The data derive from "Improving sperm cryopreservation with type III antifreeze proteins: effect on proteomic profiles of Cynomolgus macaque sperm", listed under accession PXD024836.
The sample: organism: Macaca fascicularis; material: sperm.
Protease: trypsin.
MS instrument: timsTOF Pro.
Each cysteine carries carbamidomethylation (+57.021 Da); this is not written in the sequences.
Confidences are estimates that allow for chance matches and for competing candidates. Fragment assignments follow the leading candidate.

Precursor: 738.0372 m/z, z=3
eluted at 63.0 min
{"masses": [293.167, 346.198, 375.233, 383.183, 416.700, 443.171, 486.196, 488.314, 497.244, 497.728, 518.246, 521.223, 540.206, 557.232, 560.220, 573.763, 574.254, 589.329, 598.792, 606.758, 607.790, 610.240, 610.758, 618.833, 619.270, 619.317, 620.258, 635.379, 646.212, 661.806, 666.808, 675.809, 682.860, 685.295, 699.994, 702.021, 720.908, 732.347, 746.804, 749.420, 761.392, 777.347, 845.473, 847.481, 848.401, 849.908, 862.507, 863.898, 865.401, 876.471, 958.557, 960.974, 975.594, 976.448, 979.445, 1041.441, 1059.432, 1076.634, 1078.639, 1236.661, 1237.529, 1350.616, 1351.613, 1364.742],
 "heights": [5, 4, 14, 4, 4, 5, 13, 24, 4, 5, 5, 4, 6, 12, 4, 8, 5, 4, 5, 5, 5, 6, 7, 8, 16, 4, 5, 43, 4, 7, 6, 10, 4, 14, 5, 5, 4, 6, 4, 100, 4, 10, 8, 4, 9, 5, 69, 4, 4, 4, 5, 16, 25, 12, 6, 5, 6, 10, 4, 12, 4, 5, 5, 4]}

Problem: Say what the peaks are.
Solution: 375.23 -> y3 +VTR | 488.31 -> y4 +L | 635.38 -> y5 +F | 749.42 -> y6 +N | 862.51 -> y7 +I | 975.59 -> y8 +L | 1076.63 -> y9 +T | 1236.66 -> y10 +C | 618.83 -> y10²⁺ | 1364.74 -> y11 +Q | 682.86 -> y11²⁺ | 960.97 -> y16²⁺ | 518.25 -> b4 | 777.35 -> b6 +MQ | 848.40 -> b7 +A | 976.45 -> b8 +Q | 1237.53 -> b10 +CT | 619.27 -> b10²⁺ | 1350.62 -> b11 +L | 675.81 -> b11²⁺ | 732.35 -> b12²⁺ +I | 845.47 -> y7-NH3 | 958.56 -> y8-NH3 | 560.22 -> b9-NH3²⁺ | 610.76 -> b10-NH3²⁺ | 666.81 -> b11-H2O²⁺ | 486.20 -> PEMQ internal | 557.23 -> PEMQA internal | 685.30 -> PEMQAQ internal | 1351.61 -> b11 isotope

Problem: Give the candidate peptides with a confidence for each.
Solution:
1. YKPEMQAQCTLINFLVTR - high, 99%